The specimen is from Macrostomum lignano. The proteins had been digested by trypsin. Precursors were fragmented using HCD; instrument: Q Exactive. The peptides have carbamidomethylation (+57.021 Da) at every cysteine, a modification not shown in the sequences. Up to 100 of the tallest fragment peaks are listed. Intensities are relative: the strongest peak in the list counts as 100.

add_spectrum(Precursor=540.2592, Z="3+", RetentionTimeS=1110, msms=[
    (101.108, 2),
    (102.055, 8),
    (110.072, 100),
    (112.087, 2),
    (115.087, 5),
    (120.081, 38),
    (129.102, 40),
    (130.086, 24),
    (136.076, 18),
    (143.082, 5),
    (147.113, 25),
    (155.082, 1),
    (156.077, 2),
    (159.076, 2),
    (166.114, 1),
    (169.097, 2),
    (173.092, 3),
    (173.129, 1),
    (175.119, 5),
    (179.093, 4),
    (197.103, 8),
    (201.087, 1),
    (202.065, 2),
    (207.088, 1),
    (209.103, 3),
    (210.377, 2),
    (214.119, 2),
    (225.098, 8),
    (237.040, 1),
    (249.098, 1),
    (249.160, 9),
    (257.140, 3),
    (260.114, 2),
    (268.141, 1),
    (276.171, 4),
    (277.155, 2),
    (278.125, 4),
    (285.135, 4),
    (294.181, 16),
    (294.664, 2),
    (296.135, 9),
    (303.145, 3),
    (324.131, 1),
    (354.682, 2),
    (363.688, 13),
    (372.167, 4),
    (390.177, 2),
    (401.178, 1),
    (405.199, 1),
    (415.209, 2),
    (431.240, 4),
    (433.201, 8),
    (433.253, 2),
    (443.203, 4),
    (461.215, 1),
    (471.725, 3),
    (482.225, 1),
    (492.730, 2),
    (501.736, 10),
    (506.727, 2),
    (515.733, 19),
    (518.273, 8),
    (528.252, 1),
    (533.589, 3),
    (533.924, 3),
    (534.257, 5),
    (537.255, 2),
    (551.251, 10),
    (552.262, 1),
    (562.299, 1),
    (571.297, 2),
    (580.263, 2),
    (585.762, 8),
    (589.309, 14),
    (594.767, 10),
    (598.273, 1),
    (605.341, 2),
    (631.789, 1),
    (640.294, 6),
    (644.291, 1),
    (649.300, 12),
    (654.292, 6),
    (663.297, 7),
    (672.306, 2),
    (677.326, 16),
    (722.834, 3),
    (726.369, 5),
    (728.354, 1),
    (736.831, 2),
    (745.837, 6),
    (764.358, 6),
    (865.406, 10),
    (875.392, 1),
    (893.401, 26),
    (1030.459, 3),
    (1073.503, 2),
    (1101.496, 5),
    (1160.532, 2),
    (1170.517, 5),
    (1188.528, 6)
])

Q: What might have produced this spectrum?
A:
1. YIREDSEHASHFK - 99%

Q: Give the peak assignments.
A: imm(H) 110.072, y1-H2O 129.102, imm(F) 120.081, b7 893.401, y1 147.113, y1-NH3 130.086, b8++ 515.733, imm(Y) 136.076, y2 294.181, b5 677.326, y5 589.309, y6++ 363.688, b10++ 594.767, b9++ 551.251, a7 865.406, internal HAS 296.135, a2 249.160, internal SH 225.098, y4 518.273, internal SH-CO 197.103, b10-H2O++ 585.762, imm(E) 102.055, b11++ 663.297, b6 764.358, b10 1188.528, b11-H2O++ 654.292, parent-H2O+++ 534.257, b10-H2O 1170.517, b9 1101.496, y6 726.369, y3 431.240, internal HAS-H2O 278.125, internal HF 285.135, y2-H2O 276.171, internal SHF 372.167, internal ASHF 443.203, b8 1030.459, internal HA 209.103, internal HF-CO 257.140, y8++ 471.725, b2 277.155, b3 433.253, b12++ 736.831, y5-H2O 571.297, a9 1073.503, b8-H2O++ 506.727, imm(K) 101.108, y6-H2O++ 354.682, a10 1160.532, imm(R-NH3) 112.087, internal AS 159.076, b7-H2O 875.392, y12++ 728.354, internal RED 401.178, b4 562.299, internal SH-H2O 207.088

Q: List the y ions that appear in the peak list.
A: y1, y2, y3, y4, y5, y6, y8 and y12.

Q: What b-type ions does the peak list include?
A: b2, b3, b4, b5, b6, b7, b8, b9, b10, b11 and b12.

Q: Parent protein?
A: VWFD domain-containing protein (A0A1I8H5S9), residues 997 to 1009; the same sequence is also encoded elsewhere (other genes: 3).